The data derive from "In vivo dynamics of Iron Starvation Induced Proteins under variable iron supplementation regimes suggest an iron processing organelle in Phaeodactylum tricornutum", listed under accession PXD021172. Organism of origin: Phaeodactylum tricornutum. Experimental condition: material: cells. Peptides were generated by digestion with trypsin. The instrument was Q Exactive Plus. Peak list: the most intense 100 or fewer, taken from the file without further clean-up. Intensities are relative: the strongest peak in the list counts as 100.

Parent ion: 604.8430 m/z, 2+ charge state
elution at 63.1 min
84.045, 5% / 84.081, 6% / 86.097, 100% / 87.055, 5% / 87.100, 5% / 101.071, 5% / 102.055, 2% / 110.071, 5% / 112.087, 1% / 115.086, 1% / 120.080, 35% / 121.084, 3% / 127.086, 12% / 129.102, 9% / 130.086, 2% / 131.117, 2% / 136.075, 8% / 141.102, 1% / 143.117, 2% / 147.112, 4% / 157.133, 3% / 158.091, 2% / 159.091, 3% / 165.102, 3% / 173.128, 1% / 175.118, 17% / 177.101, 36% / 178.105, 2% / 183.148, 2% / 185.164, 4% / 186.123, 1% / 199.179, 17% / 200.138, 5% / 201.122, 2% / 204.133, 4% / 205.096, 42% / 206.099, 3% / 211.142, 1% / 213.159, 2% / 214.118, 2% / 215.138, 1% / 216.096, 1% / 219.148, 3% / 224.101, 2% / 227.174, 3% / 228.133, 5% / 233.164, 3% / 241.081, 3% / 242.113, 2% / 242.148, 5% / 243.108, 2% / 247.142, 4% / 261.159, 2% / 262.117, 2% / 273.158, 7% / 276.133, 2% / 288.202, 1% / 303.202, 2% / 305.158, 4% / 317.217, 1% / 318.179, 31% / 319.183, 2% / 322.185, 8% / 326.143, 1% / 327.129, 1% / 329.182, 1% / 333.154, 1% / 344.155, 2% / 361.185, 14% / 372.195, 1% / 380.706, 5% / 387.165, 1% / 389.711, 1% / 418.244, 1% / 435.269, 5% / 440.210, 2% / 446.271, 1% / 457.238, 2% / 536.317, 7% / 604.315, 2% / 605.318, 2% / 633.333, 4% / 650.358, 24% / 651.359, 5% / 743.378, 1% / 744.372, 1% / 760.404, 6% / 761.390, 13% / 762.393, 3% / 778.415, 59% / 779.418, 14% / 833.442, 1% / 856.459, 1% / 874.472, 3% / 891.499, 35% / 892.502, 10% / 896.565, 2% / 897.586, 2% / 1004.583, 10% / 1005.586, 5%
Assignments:
- y1 +R, 175.118
- y2 +F, 322.185
- y3 +L, 435.269
- y4 +T, 536.317
- y5 +N, 650.358
- y6 +Q, 778.415
- y6++, 389.711
- y7 +I, 891.499
- y8 +L, 1004.583
- b2 +GF, 205.096
- b3 +L, 318.179
- y1-NH3, 158.091
- y2-NH3, 305.158
- y3-NH3, 418.244
- y5-NH3, 633.333
- y6-H2O, 760.404
- y6-NH3, 761.390
- y6-H2O++, 380.706
- y7-NH3, 874.472
- a2, 177.101
- internal LI-CO, 199.179
- internal TL, 215.138
- internal NT, 216.096
- internal LI, 227.174
- internal FL-CO, 233.164
- internal IQ, 242.148
- internal QN, 243.108
- internal FL, 261.159
- internal QNT-H2O, 326.143
- internal NTL, 329.182
- internal QNT, 344.155
- internal IQNT, 457.238
- imm Q-NH3, 84.045
- imm L/I, 86.097
- imm N, 87.055
- imm Q, 101.071
- imm R-NH3, 112.087
- imm F, 120.080
- imm L/I iso1, 87.100
- imm F iso1, 121.084
- a2 iso1, 178.105
- b2 iso1, 206.099
- b3 iso1, 319.183
- y5 iso1, 651.359
- y6-NH3 iso1, 762.393
- y6 iso1, 779.418
- y7 iso1, 892.502
- y8 iso1, 1005.586
First choice: GFLIQNTLFR
Posterior probability: 0.99
Alternatives: none in contention
Monoisotopic mass: 1207.6713 Da; Precursor error: +0.1 ppm; Explained intensity: 78%; Cleavages seen: 8 of 9; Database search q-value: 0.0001; Source protein: 3-ketoacyl-CoA synthase (kas, Q2TNU6); Location: 330-339; Protein's organism: Phaeodactylum tricornutum; Order not shown by the fragments: G1-F2